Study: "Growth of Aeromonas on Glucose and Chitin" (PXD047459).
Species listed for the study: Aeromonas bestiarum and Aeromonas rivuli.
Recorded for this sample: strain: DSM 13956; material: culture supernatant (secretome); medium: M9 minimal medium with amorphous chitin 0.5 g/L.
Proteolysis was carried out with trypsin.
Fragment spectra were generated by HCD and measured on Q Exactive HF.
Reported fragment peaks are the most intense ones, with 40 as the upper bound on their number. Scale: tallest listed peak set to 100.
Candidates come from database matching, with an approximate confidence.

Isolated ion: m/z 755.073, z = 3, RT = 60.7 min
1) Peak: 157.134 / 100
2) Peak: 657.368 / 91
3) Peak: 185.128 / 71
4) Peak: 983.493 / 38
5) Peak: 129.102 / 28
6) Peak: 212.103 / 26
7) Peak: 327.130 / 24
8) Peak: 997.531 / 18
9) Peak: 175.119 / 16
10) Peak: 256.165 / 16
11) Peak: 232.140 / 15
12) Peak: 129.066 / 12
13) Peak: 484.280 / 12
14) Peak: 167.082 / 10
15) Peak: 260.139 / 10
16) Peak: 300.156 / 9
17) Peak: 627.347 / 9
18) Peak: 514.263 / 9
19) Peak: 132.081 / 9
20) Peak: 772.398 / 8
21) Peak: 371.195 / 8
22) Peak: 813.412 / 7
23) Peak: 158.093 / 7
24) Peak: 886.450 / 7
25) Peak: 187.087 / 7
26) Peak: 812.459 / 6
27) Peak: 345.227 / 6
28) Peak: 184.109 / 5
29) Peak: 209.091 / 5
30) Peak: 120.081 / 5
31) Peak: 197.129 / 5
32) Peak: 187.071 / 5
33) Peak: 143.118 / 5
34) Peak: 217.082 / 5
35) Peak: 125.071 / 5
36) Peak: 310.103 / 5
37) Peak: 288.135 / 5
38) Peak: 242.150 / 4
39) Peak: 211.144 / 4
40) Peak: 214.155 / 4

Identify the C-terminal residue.
Arginine, R.

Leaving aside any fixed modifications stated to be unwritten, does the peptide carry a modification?
Nope.

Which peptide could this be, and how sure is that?
ALADLKEGAQIAVPNDPTNLGR
Probability: 0.99

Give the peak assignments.
  129.066 int. GA
  157.134 a2
  158.093 y1-NH3
  175.119 y1
  184.109 int. PN-CO
  185.128 b2
  187.071 int. AD
  197.129 int. VP
  212.103 int. PN
  214.155 int. QI-CO
  232.140 y2
  242.150 int. QI
  256.165 b3
  300.156 int. LAD
  327.130 int. PND
  345.227 y3
  371.195 b4
  484.280 b5
  657.368 y6
  772.398 y7
  886.450 y8
  983.493 y9
  997.531 b10

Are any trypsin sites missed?
1, C-terminal to K6.

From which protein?
Lipoprotein (metQ, A0ABT7Q4K1, Aeromonas bestiarum), residues 120 to 141.

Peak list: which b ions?
b2, b3, b4, b5 and b10.

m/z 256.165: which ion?
m/z 256.165, ion b3, the first 3 residues (ALA), charge 1+.